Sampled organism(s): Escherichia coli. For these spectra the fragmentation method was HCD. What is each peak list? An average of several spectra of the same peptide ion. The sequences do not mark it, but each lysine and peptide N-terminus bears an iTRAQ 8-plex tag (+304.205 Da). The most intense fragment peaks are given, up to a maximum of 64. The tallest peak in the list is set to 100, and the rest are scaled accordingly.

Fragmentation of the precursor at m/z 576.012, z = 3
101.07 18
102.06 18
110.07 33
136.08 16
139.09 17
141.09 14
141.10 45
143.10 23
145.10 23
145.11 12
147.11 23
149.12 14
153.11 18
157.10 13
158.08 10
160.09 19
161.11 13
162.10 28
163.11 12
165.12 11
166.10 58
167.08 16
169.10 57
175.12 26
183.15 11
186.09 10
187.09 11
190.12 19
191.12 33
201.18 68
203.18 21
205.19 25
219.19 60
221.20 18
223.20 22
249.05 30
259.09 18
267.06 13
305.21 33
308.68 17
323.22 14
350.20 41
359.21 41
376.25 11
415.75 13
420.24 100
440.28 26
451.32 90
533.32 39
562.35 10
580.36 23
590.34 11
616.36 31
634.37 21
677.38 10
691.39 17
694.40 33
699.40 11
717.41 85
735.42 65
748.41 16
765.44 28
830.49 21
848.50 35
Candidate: DITTILANEK - 0.99
Modifications: only the fixed ones
Molecular formula: C62[13C]14H132N18[15N]2O24
Monoisotopic mass: 1725.0134 Da
Intensity explained: 38%
Bonds covered: 9 of 9
Source protein: GTP pyrophosphokinase (relA, P0AG20)
Residues the ladder does not order: none
Peak identities: 102.06 = Imm-E | 305.21 = tag ion | 420.24 = b1+ | 451.32 = y1+ | 533.32 = b2+ | 562.35 = y2-H2O+ | 580.36 = y2+ | 616.36 = b3-H2O+ | 634.37 = b3+ | 677.38 = y3-NH3+ | 694.40 = y3+ | 717.41 = b4-H2O+ | 735.42 = b4+ | 748.41 = y4-NH3+ | 765.44 = y4+ | 830.49 = b5-H2O+ | 848.50 = b5+